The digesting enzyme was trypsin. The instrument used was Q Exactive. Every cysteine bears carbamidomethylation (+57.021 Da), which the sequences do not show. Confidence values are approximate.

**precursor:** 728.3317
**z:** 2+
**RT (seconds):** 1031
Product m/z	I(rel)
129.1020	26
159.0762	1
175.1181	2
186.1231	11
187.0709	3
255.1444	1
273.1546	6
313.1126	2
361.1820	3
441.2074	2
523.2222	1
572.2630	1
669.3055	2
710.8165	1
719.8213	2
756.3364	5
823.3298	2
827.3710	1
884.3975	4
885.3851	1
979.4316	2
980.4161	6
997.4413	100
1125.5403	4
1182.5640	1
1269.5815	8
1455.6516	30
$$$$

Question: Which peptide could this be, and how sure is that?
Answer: GESGKP[Oxidation]GASGHNGER
Confidence in the match: 0.90

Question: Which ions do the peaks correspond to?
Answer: 175.1181 is y1 | 361.1820 is y3 | 669.3055 is y6 | 756.3364 is y7 | 827.3710 is y8 | 884.3975 is y9 | 997.4413 is y10 | 1125.5403 is y11 | 1182.5640 is y12 | 1269.5815 is y13 | 187.0709 is b2 | 572.2630 is b6 | 979.4316 is y10-H2O | 980.4161 is y10-NH3 | 313.1126 is b4-H2O | 441.2074 is b5-H2O | 159.0762 is a2 | 719.8213 is p-NH3 2+ | 1455.6516 is p | 186.1231 is internal GK | 255.1444 is internal SGK-H2O | 273.1546 is internal SGK | 523.2222 is internal P[Oxidation]GASGH

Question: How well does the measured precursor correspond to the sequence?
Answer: The error is -0.7 ppm, given a calculated m/z of 728.3322.

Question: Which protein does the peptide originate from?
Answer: Collagen alpha-1(III) chain (Col3a1, P08121), residues 977 to 991.